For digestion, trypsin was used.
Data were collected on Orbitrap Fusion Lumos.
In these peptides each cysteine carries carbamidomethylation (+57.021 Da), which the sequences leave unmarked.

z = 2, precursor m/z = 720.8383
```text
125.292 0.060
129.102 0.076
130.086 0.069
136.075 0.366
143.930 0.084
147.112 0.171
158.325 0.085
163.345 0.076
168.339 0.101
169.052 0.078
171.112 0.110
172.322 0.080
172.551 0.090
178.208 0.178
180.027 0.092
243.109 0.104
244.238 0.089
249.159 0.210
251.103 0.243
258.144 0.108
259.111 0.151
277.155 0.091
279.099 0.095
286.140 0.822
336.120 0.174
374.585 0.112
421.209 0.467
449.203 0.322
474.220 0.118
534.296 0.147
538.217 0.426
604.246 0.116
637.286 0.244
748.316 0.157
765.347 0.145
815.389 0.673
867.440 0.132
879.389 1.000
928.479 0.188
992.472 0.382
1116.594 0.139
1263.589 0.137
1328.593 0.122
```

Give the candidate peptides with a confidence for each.
LGDYINQVM[Oxidation]DEK (prob. 0.99)

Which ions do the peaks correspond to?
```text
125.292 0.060 [?]
129.102 0.076 [y1-H2O]
130.086 0.069 [y1-NH3]
136.075 0.366 [imm. Y]
143.930 0.084 [?]
147.112 0.171 [y1]
158.325 0.085 [?]
163.345 0.076 [?]
168.339 0.101 [?]
169.052 0.078 [?]
171.112 0.110 [b2]
172.322 0.080 [?]
172.551 0.090 [?]
178.208 0.178 [?]
180.027 0.092 [?]
243.109 0.104 [internal NQ]
244.238 0.089 [?]
249.159 0.210 [internal YI-CO]
251.103 0.243 [internal DY-CO]
258.144 0.108 [a3]
259.111 0.151 [?]
277.155 0.091 [internal YI]
279.099 0.095 [internal DY]
286.140 0.822 [b3]
336.120 0.174 [internal GDY]
374.585 0.112 [?]
421.209 0.467 [a4]
449.203 0.322 [b4]
474.220 0.118 [y4-CH4SO]
534.296 0.147 [?]
538.217 0.426 [y4]
604.246 0.116 [?]
637.286 0.244 [y5]
748.316 0.157 [y6-NH3]
765.347 0.145 [y6]
815.389 0.673 [y7-CH4SO]
867.440 0.132 [?]
879.389 1.000 [y7]
928.479 0.188 [y8-CH4SO]
992.472 0.382 [y8]
1116.594 0.139 [?]
1263.589 0.137 [y11-CH4SO]
1328.593 0.122 [?]
```

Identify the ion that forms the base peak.
The m/z 879.389 peak is y7, meaning the last 7 residues (NQVMDEK), charge 1+.